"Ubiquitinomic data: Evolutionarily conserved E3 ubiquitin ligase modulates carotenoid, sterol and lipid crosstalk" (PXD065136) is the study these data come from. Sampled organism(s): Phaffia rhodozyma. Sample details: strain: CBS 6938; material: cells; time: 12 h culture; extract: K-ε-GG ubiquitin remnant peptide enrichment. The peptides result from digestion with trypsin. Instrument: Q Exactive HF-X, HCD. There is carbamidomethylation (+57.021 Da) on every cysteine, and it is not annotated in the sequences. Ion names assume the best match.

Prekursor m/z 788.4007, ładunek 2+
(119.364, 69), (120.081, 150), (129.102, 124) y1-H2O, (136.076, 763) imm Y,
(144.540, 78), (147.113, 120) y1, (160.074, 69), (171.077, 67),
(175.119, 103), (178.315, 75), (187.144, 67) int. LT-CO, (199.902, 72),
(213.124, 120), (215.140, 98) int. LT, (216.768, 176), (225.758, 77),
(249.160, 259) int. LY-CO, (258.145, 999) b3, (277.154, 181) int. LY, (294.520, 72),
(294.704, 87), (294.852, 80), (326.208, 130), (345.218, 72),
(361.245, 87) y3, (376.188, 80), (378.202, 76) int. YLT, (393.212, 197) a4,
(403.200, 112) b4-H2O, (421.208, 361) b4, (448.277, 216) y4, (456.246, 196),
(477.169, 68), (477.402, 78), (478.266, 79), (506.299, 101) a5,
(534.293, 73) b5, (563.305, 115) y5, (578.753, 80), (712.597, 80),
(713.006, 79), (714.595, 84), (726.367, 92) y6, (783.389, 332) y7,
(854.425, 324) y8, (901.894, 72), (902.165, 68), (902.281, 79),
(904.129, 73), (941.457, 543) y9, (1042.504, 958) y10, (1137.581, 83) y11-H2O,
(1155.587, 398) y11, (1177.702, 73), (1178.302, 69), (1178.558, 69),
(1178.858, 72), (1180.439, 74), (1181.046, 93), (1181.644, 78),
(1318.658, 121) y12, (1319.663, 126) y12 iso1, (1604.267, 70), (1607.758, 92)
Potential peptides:
1) SGLYLTSAGYDSTIK (very strong, 99%)
Calculated monoisotopic mass: 1574.7828 Da
Precursor error: +2.6 ppm
Intensity explained: 68%
Bonds covered: 11 of 14
Protein match: U4/U6 small nuclear ribonucleoprotein Prp4 (Contains WD40 repeats) (A0A0F7SVI7)
Stretches of unproven order: S1-L3, T13-I14